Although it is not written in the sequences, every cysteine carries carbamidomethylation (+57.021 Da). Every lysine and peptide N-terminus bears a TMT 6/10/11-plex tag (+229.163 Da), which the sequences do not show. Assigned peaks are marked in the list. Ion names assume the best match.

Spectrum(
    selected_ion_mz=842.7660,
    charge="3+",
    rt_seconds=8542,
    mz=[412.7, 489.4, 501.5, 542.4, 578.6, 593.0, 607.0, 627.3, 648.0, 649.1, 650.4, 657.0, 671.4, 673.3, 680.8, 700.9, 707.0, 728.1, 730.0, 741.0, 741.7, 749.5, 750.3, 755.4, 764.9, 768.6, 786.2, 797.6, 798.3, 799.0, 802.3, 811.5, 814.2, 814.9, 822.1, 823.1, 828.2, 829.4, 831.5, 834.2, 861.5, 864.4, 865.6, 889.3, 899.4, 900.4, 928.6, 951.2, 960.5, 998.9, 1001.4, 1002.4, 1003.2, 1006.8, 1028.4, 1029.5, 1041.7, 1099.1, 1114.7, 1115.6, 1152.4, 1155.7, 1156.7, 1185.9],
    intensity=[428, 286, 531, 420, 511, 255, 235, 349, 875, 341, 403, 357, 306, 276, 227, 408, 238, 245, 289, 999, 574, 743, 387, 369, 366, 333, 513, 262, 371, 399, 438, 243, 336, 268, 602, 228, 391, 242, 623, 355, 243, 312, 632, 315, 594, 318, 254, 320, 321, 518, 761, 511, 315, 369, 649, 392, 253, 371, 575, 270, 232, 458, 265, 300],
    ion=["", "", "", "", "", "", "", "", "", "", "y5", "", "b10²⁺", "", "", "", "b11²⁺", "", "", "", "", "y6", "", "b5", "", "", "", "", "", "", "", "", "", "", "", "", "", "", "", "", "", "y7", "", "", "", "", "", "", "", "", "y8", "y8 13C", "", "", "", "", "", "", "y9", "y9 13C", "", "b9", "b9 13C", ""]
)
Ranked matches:
#1 TPAQQSLEAWALHDVACIMR	0.99
Mods: only the fixed ones; Formula: C107[13C]4H177N30[15N]O32S2; Error: +1.6 ppm

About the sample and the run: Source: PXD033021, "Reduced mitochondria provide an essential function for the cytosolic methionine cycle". The sample was sourced from Paratrimastix pyriformis. Experimental condition: material: cells; tmt channels: differential centrifugation subcellular fractions (LOPIT). The proteins were cleaved with trypsin. Spectra from Orbitrap Fusion, fragmentation method CID. Expect fragment mass errors of up to 0.5 m/z.